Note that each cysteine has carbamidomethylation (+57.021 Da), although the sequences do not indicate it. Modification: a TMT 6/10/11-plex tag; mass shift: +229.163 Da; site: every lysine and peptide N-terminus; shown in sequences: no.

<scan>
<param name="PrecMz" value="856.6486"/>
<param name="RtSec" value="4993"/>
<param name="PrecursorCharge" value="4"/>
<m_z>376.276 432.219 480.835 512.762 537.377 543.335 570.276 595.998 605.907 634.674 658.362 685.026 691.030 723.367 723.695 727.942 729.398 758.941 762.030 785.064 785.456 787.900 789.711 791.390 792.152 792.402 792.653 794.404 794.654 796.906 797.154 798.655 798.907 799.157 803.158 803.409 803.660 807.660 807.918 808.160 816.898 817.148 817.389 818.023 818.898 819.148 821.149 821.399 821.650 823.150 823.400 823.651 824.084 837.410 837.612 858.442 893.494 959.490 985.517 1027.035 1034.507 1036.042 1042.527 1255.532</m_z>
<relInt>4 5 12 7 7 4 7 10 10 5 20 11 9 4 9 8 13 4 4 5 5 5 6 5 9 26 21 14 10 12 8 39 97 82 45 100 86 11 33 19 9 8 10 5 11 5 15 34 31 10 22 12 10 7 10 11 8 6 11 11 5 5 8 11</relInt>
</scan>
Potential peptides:
- ELADAETT[+79.9663]DTS[+79.9663]DSEDEDHIINKK, 60%
- ELADAET[+79.9663]TDTS[+79.9663]DSEDEDHIINKK, 10%
- ELADAETT[+79.9663]DTSDS[+79.9663]EDEDHIINKK, 10%
- ELADAETTDT[+79.9663]S[+79.9663]DSEDEDHIINKK, 10%
Protein match: Sporozoite and liver stage tryptophan-rich protein, putative (PF3D7_0830500, Q8IBD1) | Position in protein: 93-115 | Taxon: Plasmodium falciparum | Observed mass: 3422.565 Da
Fragment assignments (best match):
mz,ion
376.276,y1
480.835,y4^2
537.377,y5^2
543.335,b3
595.998,y11^3
605.907,y6^2
658.362,b4
723.695,y14^3
727.942,y8^2
729.398,b5
762.030,y15^3
785.456,y9^2
858.442,b6
893.494,y11^2
959.490,b7
985.517,y13-H3PO4^2
1034.507,y13^2
1036.042,y14-H3PO4^2
1042.527,b8-H3PO4
1255.532,b9

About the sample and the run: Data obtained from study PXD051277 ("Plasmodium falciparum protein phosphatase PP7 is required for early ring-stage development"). The sample is from Plasmodium falciparum 3D7. Conditions of this sample: strain: 3D7 DiCre PP7-HA:loxP; material: schizonts (saponin-lysed parasite pellet); medium: RPMI 1640 with Albumax II in human erythrocytes; extract: SMOAC phosphopeptide enrichment, basic reversed-phase fractionation; tmt channels: vehicle (DMSO) vs rapamycin-induced PP7 disruption, 5 each; fraction: fraction 4. The proteins had been digested by trypsin. The fragmentation method was CID, and the measurements were made on Orbitrap Eclipse.